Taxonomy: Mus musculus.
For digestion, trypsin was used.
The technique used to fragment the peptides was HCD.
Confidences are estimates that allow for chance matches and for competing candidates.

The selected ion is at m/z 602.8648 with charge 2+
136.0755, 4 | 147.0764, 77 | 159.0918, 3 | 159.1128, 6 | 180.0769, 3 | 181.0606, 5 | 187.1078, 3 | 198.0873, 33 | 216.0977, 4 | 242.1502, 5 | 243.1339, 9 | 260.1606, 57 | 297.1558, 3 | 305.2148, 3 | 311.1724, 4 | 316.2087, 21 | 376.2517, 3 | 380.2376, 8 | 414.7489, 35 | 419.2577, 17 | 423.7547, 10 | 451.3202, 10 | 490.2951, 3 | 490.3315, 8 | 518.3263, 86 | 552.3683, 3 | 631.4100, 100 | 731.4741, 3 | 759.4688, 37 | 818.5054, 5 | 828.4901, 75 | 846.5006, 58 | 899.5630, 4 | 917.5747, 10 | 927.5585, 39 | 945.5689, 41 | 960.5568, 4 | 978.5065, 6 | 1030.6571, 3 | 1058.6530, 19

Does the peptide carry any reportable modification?
Yes, the peptide bears a TMTpro tag on the N-terminus.

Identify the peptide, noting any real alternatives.
(tmtpro)-NVIQSVLQ, probability 99%

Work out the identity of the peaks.
631.4100 [b3] | 518.3263 [b2] | 147.0764 [y1] | 828.4901 [b5-H2O] | 846.5006 [b5] | 260.1606 [y2] | 945.5689 [b6] | 927.5585 [b6-H2O] | 759.4688 [b4] | 198.0873 [QS-H2O internal] | 1058.6530 [b7] | 419.2577 [b1] | 917.5747 [a6] | 243.1339 [y2-NH3] | 490.3315 [a2] | 159.1128 [SV-CO internal] | 242.1502 [y2-H2O] | 818.5054 [a5] | 216.0977 [QS internal] | 731.4741 [a4] | 1030.6571 [a7] | 187.1078 [SV internal] | 305.2148 [tag ion]

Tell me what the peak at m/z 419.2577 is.
That peak, m/z 419.2577, is b1: the first residue (N), charge 1+.

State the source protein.
Cytoplasmic FMR1-interacting protein 1 (Cyfip1, Q7TMB8), residues 505 to 512.